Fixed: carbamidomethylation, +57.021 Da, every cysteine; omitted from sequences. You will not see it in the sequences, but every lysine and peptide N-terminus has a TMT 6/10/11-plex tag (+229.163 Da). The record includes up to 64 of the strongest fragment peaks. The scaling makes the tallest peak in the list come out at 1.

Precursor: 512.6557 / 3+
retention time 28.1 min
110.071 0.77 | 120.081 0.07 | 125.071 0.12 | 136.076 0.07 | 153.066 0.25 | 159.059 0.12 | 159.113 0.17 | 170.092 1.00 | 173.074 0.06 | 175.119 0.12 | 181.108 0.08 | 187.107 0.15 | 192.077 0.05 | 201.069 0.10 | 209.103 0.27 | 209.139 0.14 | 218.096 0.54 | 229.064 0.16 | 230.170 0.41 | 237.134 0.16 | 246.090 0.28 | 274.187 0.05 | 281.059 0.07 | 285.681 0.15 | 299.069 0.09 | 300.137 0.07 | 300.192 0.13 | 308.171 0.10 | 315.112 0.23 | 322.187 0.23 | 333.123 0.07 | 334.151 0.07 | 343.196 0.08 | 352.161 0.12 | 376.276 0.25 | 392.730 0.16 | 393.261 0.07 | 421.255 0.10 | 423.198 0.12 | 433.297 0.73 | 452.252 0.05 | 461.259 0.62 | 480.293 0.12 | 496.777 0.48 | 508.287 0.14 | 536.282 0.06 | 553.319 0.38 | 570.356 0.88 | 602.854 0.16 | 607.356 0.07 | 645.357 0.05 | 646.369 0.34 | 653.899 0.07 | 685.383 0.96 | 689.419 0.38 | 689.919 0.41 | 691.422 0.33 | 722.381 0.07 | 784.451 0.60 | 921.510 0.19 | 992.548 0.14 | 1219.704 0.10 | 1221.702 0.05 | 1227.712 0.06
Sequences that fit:
#1 GCVVGTKK, 90%
Monoisotopic mass: 1534.9474 Da
Mass error: -1.4 ppm
Explained intensity: 5%
Observed mass: 1534.945 Da
Residues the ladder does not order: G1-V4, G5-K7
Assigned peaks: 376.276: y1; 645.357: b4; 230.170: tag ion

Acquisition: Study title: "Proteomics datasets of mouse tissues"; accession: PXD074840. The sample comes from Mus musculus. Sample conditions: strain: C57BL/6N; sex: male and female mixed in TMT set. The digestion used trypsin. Spectra were recorded on Orbitrap Exploris 240 using HCD fragmentation.